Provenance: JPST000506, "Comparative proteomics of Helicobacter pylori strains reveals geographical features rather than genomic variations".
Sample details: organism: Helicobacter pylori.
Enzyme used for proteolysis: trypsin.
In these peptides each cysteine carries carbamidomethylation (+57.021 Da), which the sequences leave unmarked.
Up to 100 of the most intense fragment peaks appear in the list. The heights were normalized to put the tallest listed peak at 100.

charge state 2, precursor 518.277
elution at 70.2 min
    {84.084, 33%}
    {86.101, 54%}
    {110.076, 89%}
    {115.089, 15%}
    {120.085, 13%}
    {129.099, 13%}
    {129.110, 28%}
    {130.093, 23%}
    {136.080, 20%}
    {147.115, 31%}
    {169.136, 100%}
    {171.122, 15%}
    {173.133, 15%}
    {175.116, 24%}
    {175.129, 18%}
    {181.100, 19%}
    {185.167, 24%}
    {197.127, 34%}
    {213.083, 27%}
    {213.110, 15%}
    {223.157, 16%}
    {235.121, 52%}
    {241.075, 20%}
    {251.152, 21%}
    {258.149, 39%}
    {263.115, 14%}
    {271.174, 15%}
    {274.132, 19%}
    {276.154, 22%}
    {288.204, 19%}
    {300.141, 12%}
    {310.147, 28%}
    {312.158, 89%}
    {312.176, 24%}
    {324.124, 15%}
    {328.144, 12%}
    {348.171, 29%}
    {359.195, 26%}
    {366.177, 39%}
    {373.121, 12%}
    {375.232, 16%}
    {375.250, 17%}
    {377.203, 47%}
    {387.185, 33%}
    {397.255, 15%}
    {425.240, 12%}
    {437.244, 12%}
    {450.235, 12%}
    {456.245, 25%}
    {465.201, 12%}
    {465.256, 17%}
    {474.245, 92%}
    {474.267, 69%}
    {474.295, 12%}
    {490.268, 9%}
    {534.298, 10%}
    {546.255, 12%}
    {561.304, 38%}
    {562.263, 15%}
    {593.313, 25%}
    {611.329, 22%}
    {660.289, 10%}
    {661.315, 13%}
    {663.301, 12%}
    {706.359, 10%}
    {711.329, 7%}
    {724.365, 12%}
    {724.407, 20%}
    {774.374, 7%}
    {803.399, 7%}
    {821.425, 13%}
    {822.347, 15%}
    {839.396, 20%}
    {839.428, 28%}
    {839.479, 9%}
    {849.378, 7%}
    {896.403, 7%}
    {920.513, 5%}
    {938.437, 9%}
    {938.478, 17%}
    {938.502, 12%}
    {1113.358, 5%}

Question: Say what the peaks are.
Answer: 147.115 [y1], 169.136 [a2], 197.127 [b2], 258.149 [y2-H2O], 276.154 [y2], 312.158 [b3], 359.195 [y3-H2O], 366.177 [int. DIH], 377.203 [y3], 425.240 [b4], 456.245 [y4-H2O], 593.313 [y5-H2O], 724.407 [y6], 821.425 [y7-H2O], 839.428 [y7], 938.502 [y8]

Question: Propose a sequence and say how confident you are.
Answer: PVDIHPTEK
Chance of being right: 99%

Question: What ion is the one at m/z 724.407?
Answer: Peak m/z 724.407 -> y6: the last 6 residues (IHPTEK), charge 1+.

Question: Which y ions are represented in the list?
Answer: y1, y2, y3, y6, y7 and y8.